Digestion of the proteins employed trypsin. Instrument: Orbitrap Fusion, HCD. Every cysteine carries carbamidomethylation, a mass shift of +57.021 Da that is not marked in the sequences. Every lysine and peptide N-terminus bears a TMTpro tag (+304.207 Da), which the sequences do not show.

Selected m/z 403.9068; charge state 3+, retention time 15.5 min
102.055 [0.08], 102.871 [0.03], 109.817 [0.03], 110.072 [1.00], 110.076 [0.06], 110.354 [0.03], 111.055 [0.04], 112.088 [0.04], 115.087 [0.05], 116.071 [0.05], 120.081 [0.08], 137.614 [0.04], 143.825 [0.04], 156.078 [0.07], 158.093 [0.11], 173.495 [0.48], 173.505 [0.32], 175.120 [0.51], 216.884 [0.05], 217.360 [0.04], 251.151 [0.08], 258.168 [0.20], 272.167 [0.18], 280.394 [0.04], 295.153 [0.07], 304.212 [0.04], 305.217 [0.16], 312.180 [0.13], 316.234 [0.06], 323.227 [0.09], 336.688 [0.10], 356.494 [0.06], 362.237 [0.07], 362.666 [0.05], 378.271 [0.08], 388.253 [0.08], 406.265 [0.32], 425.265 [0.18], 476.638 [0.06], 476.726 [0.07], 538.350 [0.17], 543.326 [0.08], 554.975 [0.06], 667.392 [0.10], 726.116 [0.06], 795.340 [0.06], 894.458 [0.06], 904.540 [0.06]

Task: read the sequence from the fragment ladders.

Precursor (3+) at m/z 403.9068: neutral mass 1208.699 Da.

y ladder, read from the C-terminal end, beginning with water plus a proton (19.018):
y1 175.120: +156.102 = R
y2 312.180: +137.060 = H
y3 425.265: +113.085 = L/I
y4 538.350: +113.085 = L/I
y5 667.392: +129.042 = E
Whole peptide (MH+) minus the last y ion: 542.31 = a gap that may be H + T, after taking off the terminal +304.21 (this step gives no order)

Reading the b ions from the N-terminus, with a proton (1.007) as the start:
b1 406.265: +405.258 = T with the terminal +304.21
b2 543.326: +137.061 = H

The peptide matched here is THELLHR; its mass is calculated as 1208.695 Da. The ladders do not distinguish L from I.

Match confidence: confident
Peak assignments: 110.072 = immonium H, 175.120 = y1, 406.265 = b1, 272.167 = b2^2, 425.265 = y3, 538.350 = y4, 305.217 = cleaved tag, 312.180 = y2, 158.093 = y1-NH3, 336.688 = b3^2, 667.392 = y5, 378.271 = a1, 102.055 = immonium E, 543.326 = b2, 251.151 = int LH, 295.153 = y2-NH3, 112.088 = immonium R-NH3